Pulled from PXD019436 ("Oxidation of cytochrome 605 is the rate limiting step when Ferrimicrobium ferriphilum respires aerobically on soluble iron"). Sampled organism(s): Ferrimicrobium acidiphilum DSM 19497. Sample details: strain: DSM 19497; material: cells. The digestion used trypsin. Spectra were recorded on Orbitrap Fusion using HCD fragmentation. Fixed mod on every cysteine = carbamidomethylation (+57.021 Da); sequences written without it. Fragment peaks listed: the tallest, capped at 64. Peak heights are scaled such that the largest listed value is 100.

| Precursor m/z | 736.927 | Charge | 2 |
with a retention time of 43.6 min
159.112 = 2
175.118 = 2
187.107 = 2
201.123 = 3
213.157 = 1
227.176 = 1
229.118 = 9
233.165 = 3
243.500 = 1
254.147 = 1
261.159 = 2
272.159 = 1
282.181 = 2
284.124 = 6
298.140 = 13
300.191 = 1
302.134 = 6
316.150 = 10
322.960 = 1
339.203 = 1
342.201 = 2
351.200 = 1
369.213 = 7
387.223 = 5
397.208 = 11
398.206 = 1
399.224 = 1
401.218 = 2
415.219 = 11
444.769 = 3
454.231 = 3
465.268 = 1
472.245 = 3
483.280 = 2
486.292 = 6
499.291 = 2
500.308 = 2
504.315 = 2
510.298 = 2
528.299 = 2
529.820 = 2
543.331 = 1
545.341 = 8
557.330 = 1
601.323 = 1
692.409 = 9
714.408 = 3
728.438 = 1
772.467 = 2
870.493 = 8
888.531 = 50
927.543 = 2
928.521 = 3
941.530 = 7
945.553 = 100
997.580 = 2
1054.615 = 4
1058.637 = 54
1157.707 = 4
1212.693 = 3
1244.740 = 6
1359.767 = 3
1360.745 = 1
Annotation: [(175.118, "y1 +R"), (545.341, "y5"), (692.409, "y6 +F"), (888.531, "y8 +PV"), (444.769, "y8 2+"), (945.553, "y9 +G"), (1058.637, "y10 +L"), (529.820, "y10 2+"), (1157.707, "y11 +V"), (1244.740, "y12 +S"), (1359.767, "y13 +D"), (229.118, "b2 +ID"), (316.150, "b3 +S"), (415.219, "b4 +V"), (528.299, "b5 +L"), (928.521, "b9"), (927.543, "y9-H2O"), (298.140, "b3-H2O"), (397.208, "b4-H2O"), (510.298, "b5-H2O"), (201.123, "a2"), (387.223, "a4"), (500.308, "a5"), (159.112, "int(SV-CO)"), (187.107, "int(SV)"), (272.159, "int(GLT)"), (282.181, "int(SVL-H2O)"), (284.124, "int(DSV-H2O)"), (300.191, "int(SVL)"), (302.134, "int(DSV)"), (401.218, "int(GPVF)")]
Putative IDs:
* IDSVLGPVFGLTVR (near certain, 99%)
Calculated monoisotopic mass: 1471.8399 Da
Explained intensity: 81%
Bond coverage: 9 of 13
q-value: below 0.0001
Protein match: UPF0145 protein FEAC_18460 (FEAC_18460, A0A0D8FVT5)
Location: 14-27
Species: Ferrimicrobium acidiphilum
Residues the ladder does not order: P7-V8, G10-V13